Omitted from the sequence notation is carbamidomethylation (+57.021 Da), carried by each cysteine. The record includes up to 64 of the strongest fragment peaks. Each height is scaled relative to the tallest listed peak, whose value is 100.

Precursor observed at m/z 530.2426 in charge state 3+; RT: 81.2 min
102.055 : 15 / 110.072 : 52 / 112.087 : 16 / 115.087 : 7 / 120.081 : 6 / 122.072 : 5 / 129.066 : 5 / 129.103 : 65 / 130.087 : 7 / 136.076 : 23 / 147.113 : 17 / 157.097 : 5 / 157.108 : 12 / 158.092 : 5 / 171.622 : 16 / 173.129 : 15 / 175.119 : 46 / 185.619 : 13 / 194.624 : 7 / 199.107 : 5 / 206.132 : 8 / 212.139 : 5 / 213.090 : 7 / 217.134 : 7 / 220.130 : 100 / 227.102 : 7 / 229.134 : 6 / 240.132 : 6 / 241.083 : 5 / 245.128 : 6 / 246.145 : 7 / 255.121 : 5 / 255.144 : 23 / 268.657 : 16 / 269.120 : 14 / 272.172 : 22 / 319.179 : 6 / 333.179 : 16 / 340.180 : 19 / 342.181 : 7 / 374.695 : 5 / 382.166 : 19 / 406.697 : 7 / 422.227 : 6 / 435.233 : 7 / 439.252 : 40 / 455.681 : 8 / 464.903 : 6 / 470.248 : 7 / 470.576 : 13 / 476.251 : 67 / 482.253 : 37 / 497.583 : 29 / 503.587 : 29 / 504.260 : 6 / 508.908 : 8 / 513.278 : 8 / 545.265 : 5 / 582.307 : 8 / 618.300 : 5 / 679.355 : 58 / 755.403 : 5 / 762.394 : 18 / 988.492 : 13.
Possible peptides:
1) RRGS[Phospho]PEM[Oxidation]PFYPR | 99%
Mods: phosphorylation on S4 and oxidation on M7 | Molecular formula: C66H102N21O21PS | Calculated mass: 1587.7017 Da | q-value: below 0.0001 | From protein: PR domain zinc finger protein 1 (PRDM1, O75626) | Residues: 285-296 | Taxon: Homo sapiens | Residues the ladder does not order: P5-E6
Fragment matches: 220.13 -> b4-98^2, 679.36 -> y5, 175.12 -> y1, 439.25 -> b4-98, 497.58 -> p-98^3, 255.14 -> y2-17, 136.08 -> Imm-Y, 272.17 -> y2, 340.18 -> y5^2, 382.17 -> b6^2, 762.39 -> y6-64, 333.18 -> b6-98^2, 268.66 -> b5-98^2, 112.09 -> Imm-R-17, 102.06 -> Imm-E, 269.12 -> b4^2, 185.62 -> b3^2, 988.49 -> y8-64, 157.11 -> b2^2, 508.91 -> p-64^3, 582.31 -> y4, 455.68 -> b7^2, 435.23 -> y3, 217.13 -> PF-28 internal, 227.10 -> PE internal, 406.70 -> b7-98^2, 245.13 -> PF internal, 120.08 -> Imm-F, 158.09 -> y1-17, 199.11 -> PE-28 internal

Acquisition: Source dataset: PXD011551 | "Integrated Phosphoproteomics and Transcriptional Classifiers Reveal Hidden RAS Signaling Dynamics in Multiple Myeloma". Sample species: Homo sapiens. Digest: trypsin. The peptide ions were fragmented by HCD; the mass spectrometer was Q Exactive Plus.